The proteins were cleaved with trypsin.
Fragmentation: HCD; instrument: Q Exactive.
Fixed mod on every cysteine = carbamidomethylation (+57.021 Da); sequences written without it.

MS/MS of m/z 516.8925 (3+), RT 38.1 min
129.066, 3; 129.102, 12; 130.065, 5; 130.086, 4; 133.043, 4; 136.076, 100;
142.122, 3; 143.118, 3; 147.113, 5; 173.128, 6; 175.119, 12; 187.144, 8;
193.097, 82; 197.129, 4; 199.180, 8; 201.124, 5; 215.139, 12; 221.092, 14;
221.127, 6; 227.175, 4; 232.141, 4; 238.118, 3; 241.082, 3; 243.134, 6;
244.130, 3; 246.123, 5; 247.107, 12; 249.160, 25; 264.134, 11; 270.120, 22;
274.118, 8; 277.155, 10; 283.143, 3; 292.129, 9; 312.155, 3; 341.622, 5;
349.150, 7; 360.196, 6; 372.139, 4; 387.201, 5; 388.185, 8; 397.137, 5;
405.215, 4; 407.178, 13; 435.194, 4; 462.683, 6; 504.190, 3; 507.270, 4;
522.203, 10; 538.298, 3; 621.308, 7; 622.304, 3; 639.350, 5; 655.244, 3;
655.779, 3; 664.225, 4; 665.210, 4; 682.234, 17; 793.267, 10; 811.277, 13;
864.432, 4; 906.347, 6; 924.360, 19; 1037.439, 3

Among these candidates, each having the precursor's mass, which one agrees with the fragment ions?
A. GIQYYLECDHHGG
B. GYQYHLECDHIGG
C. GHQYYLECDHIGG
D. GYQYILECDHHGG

GYQYILECDHHGG (D).

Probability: 0.99
Marked peaks: y3 at 270.120, y4 at 407.178, y5 at 522.203, y6 at 682.234, y6(2+) at 341.622, y7 at 811.277, y8 at 924.360, y8(2+) at 462.683, y9 at 1037.439, b2 at 221.092, b3 at 349.150, y5-18 at 504.190, y6-18 at 664.225, y7-18 at 793.267, y7-18(2+) at 397.137, y8-18 at 906.347, y11-18(2+) at 655.779, a2 at 193.097, internal-IL-28 at 199.180, internal-LE-28 at 215.139, internal-IL at 227.175, internal-LE at 243.134, internal-YI-28 at 249.160, internal-YQ-28 at 264.134, internal-YI at 277.155, internal-YQ at 292.129, internal-QYI at 405.215, imm C(cam) at 133.043, imm Y at 136.076